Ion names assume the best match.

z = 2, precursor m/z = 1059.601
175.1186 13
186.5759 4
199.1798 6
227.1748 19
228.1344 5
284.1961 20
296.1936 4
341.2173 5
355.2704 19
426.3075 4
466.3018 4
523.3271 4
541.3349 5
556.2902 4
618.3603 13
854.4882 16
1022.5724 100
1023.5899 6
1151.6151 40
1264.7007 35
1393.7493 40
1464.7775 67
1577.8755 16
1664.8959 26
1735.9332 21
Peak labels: 1022.5724: y9+, 1464.7775: y13+, 1393.7493: y12+, 1151.6151: y10+, 1664.8959: y15+, 1735.9332: y16+, 284.1961: b3+, 227.1748: b2+, 1577.8755: y14+, 175.1186: y1+, 618.3603: y5+, 199.1798: a2+, 341.2173: LGVA internal, 541.3349: b6+, 228.1344: GVA internal, 523.3271: b6-H2O+
Leading candidate: LLGVASLAELEPAHVTQLTR
Est. probability: 99%
Chemical formula: C94H160N26O29
Calculated monoisotopic mass: 2117.1845 Da
Cleavages seen: 11 of 19
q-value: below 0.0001

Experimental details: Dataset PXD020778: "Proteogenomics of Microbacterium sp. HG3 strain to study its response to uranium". The sample was sourced from Microbacterium sp. Sample conditions: strain: HG3. Digestion was done with trypsin. For these measurements the instrument was Q Exactive HF.